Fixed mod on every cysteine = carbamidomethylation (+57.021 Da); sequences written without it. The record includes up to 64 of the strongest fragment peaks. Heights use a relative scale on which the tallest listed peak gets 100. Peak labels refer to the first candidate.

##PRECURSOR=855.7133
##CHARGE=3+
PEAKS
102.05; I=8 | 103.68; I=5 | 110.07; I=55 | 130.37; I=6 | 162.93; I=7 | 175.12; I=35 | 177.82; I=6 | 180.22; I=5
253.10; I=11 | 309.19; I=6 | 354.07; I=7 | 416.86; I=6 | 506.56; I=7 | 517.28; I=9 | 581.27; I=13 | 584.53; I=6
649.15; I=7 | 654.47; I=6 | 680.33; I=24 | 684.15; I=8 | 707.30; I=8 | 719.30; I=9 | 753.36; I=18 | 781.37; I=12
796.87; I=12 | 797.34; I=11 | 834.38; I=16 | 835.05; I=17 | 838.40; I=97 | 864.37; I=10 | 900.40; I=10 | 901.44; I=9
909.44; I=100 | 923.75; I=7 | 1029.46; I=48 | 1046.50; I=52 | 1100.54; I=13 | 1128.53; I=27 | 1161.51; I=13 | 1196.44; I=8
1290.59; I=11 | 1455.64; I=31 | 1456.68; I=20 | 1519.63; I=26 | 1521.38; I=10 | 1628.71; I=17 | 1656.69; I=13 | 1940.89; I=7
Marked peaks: 175.12 is y(1)+ +R | 680.33 is y(6)+ | 781.37 is y(7)+ +T | 838.40 is y(8)+ +G | 909.44 is y(9)+ +A | 1046.50 is y(10)+ +H | 1161.51 is y(11)+ +D | 581.27 is y(11)++ | 719.30 is y(13)++ +M(+15.99)E | 1029.46 is b(8)+ | 1128.53 is b(9)+ +V | 1519.63 is b(12)+ +M(+15.99)ED | 1656.69 is b(13)+ +H | 864.37 is b(14)++ +A | 1455.64 is b(12)-CH4SO+ | 834.38 is parent-CH4SO+++ | 102.05 is imm(E) | 110.07 is imm(H)
Shortlist:
- (+42.01)-AEPRQEFEVM(+15.99)EDHAGTYGLGDR, probability 99%
Modifications: acetylation on the N-terminus and oxidation on M10
Monoisotopic mass: 2564.1238 Da
Intensity explained: 68%
Cleavages seen: 9 of 21
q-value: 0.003
Neutral mass: 2564.118 Da
Stretches of unproven order: A1-E8, M10-E11, Y17-D21

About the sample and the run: The sample was sourced from Homo sapiens. Recorded for this sample: material: brain entorhinal cortex; extract: Tau immunoprecipitate, Triton-soluble, in-gel digest. Protein digestion was performed with trypsin. The measurements were made on LTQ Orbitrap Velos.